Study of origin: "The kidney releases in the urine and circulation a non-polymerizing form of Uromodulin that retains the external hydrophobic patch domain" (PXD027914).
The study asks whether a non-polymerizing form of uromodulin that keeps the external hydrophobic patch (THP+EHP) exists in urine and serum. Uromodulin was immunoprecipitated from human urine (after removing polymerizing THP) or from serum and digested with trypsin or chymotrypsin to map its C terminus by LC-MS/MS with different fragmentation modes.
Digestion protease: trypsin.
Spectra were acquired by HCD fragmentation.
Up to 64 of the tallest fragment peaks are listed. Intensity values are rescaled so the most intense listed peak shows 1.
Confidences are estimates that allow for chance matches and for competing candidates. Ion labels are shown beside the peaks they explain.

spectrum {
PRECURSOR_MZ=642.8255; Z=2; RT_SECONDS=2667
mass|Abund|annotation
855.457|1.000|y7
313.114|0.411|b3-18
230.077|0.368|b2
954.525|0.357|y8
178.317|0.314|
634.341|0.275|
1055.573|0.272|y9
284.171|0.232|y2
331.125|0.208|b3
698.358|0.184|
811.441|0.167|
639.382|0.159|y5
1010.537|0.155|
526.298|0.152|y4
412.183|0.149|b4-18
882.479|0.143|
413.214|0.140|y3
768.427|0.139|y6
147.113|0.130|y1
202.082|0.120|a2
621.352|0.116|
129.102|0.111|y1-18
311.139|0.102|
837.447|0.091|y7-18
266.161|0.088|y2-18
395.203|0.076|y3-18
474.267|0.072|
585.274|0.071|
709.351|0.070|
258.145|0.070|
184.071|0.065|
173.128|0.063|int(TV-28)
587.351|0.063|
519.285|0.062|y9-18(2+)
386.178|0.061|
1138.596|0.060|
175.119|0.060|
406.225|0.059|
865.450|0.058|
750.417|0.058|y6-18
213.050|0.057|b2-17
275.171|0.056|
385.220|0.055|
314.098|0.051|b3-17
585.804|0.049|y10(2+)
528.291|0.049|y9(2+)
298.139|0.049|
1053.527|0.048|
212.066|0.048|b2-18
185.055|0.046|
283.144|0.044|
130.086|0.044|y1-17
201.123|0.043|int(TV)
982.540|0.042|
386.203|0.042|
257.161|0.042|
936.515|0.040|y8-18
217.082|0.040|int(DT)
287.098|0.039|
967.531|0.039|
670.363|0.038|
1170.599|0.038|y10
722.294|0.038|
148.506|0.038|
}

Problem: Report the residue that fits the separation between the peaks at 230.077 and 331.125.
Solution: Observed 101.048, residue mass 101.048, matched to threonine (T).

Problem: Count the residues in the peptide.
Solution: 11 residues long.

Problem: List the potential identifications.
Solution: NDTVSEIIEHK, 99%

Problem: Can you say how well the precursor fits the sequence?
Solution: We calculate m/z 642.8251, so the error is +0.5 ppm.

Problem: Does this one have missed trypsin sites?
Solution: Missed cleavages: none.